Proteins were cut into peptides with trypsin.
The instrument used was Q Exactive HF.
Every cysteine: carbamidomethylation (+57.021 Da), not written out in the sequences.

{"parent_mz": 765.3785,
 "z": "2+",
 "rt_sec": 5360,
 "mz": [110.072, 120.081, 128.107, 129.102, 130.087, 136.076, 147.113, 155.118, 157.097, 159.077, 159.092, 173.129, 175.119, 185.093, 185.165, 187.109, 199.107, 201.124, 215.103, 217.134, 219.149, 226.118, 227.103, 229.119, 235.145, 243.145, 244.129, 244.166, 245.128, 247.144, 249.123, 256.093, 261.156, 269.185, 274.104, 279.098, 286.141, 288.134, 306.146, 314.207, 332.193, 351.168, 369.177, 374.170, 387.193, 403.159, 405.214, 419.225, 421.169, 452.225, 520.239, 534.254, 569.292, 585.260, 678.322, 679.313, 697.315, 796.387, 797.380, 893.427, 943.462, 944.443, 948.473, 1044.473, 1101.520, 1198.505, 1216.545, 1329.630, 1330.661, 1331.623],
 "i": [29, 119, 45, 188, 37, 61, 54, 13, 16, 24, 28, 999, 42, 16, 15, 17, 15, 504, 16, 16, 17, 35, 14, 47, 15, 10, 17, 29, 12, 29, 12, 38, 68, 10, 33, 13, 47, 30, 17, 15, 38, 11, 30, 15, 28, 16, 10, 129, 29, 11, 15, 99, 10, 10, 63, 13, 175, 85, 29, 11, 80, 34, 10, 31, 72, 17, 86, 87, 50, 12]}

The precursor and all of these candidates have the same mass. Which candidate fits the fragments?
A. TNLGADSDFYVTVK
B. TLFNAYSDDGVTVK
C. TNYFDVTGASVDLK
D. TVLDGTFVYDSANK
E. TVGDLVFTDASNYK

TVLDGTFVYDSANK (D). b and y ions matched: 1 for A, 2 for B, 1 for C, 13 for D and 5 for E.

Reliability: firm, 99%
Fragment ions: 120.081 = imm. F, 129.102 = y1-H2O, 130.087 = y1-NH3, 136.076 = imm. Y, 147.113 = y1, 159.077 = int GT, 173.129 = a2, 201.124 = b2, 219.149 = int FV-CO, 229.119 = int LD, 243.145 = y2-H2O, 244.129 = y2-NH3, 247.144 = int FV, 249.123 = int TF, 256.093 = int DGT-H2O, 261.156 = y2, 274.104 = int DGT, 279.098 = int YD, 286.141 = int LDG, 288.134 = int GTF-H2O, 306.146 = int GTF, 314.207 = b3, 332.193 = y3, 405.214 = int GTFV, 419.225 = y4, 421.169 = int DGTF, 534.254 = y5, 569.292 = b6-H2O, 679.313 = y6-H2O, 697.315 = y6, 796.387 = y7, 943.462 = y8, 1101.520 = y10, 1216.545 = y11, 1329.630 = y12